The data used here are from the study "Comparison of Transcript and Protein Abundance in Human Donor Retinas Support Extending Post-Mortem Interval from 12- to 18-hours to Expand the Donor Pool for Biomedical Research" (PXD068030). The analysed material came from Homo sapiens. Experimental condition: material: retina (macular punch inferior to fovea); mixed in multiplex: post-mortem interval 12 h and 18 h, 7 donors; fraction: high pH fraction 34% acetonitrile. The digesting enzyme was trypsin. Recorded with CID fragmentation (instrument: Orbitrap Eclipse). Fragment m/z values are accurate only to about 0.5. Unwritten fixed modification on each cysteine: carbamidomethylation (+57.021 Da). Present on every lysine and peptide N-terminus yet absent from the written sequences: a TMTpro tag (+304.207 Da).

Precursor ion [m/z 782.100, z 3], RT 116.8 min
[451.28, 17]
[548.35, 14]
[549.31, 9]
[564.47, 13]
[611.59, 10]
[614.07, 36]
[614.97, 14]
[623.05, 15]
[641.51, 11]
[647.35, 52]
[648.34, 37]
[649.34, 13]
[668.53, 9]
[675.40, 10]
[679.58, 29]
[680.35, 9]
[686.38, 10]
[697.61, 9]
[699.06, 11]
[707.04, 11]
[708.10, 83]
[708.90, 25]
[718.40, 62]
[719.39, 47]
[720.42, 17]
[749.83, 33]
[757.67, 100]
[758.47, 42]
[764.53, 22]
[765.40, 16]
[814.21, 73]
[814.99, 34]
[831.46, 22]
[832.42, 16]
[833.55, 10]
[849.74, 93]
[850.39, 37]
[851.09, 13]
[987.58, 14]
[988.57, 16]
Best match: FDSFADASVLGVLAPYVLR, probability 60%
Identified fragments: b_9-H2O++ = 614.07; b_9++ = 623.05; y_5 = 647.35; y_13++ or b_10++ = 679.58; b_11-H2O++ = 699.06; b_11++ = 708.10; y_6 = 718.40; b_12++ = 757.67; b_13++ = 814.21; y_7 = 831.46; b_14++ = 849.74; y_9 or b_6 = 987.58